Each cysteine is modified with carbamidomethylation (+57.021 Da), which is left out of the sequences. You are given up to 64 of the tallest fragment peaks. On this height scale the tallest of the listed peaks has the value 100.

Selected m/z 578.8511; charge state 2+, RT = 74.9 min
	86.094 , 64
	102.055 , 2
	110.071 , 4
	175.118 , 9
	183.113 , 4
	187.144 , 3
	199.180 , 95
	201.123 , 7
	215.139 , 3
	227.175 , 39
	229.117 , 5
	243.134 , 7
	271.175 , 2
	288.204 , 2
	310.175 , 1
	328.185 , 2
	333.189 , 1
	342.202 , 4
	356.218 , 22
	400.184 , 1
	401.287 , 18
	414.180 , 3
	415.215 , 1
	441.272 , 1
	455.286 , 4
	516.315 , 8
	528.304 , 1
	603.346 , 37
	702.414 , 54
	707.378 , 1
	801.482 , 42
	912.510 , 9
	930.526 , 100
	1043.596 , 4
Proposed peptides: {"LIEVVSDLLR": "99%"}
Mods: none
Chemical formula: C52H93N13O16
Mass error: +1.1 ppm
Backbone bonds with an ion: 8 of 9
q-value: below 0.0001
Protein match: dynamin GTPase (SMACR_08468, A0A8S8ZH50)
Observed mass: 1155.688 Da
Peak annotations:
* 930.526 = y8
* 199.180 = a2
* 86.094 = imm(L/I)
* 702.414 = y6
* 801.482 = y7
* 227.175 = b2
* 603.346 = y5
* 356.218 = b3
* 401.287 = y3
* 912.510 = y8-H2O
* 175.118 = y1
* 516.315 = y4
* 201.123 = int. EV-CO
* 243.134 = int. IE
* 229.117 = int. EV
* 455.286 = b4
* 342.202 = int. IEV
* 215.139 = int. IE-CO
* 271.175 = y2-NH3
* 288.204 = y2
* 328.185 = int. EVV
* 102.055 = imm(E)
* 310.175 = int. EVV-H2O
* 415.215 = int. EVVS
* 441.272 = int. IEVV

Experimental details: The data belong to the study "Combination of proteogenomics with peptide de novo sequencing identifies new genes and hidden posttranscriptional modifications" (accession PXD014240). The sample was prepared from Sordaria macrospora. Recorded for this sample: strain: R19027 (wild type); genotype: wild type; genome: PRJNA391581; material: mycelium; time: 7 days; medium: BMM liquid medium; method: trypsin digestion, pH 8. Proteins were cut into peptides with trypsin.